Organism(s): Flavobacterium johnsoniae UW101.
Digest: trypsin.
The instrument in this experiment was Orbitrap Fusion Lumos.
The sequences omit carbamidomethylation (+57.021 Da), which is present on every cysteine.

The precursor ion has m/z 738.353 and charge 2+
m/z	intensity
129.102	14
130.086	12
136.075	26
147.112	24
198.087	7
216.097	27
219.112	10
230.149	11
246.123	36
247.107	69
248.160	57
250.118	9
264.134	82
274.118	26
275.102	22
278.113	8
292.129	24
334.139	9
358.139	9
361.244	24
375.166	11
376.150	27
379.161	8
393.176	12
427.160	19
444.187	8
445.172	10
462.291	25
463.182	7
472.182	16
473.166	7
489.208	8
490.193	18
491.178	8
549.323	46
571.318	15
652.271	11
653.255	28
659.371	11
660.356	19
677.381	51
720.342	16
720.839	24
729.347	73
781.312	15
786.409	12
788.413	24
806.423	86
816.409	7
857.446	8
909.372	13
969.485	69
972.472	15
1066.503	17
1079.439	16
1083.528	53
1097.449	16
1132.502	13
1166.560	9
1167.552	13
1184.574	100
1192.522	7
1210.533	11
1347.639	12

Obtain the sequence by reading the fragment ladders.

The precursor has m/z 738.353 and charge 2+, which gives a neutral mass of 1474.691 Da.

With water plus a proton (19.018) as the starting point, the y ladder from the C-terminus reads:
y1 147.112: +128.094 = K
y2 248.160: +101.048 = T
y3 361.244: +113.084 = L/I
y4 462.291: +101.047 = T
y5 549.323: +87.032 = S
y6 677.381: +128.058 = Q
y7 806.423: +129.042 = E
y8 969.485: +163.062 = Y
y9 1083.528: +114.043 = N
y10 1184.574: +101.046 = T
y11 1347.639: +163.065 = Y
Gap between the last y ion and the whole peptide (MH+): 128.06 = Q

From a start of one proton (1.007), the b ions read from the N-terminal end:
b2 292.129: +291.122 = a gap (could be Q + Y, in either order)
b3 393.176: +101.047 = T

matched_peptide = QYTNYEQSTLTK; calculated_mass = 1474.694 Da. The ladders do not distinguish L from I.

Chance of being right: 0.99
Annotation:
y1 147.112
y2 248.160
y3 361.244
y4 462.291
y5 549.323
y6 677.381
y7 806.423
y8 969.485
y9 1083.528
y10 1184.574
y11 1347.639
b2 292.129
b3 393.176
y1-H2O 129.102
y1-NH3 130.086
y2-H2O 230.149
y6-H2O 659.371
y6-NH3 660.356
y7-H2O 788.413
y9-NH3 1066.503
y10-H2O 1166.560
y10-NH3 1167.552
b2-H2O 274.118
b2-NH3 275.102
b3-H2O 375.166
b3-NH3 376.150
b4-H2O 489.208
b4-NH3 490.193
b5-H2O 652.271
b5-NH3 653.255
b6-H2O 781.312
b7-H2O 909.372
b9-H2O 1097.449
b10-H2O 1210.533
a2 264.134
parent-H2O^2 729.347
int TN-H2O 198.087
int TN 216.097
int NY-CO 250.118
int NY 278.113
int YTN 379.161
Imm-Y 136.075
Apparently also in the isolation window: DDICDANTPTTPR (2+), giving y5 571.318, y7 786.409, y8 857.446, y9 972.472, y10 1132.502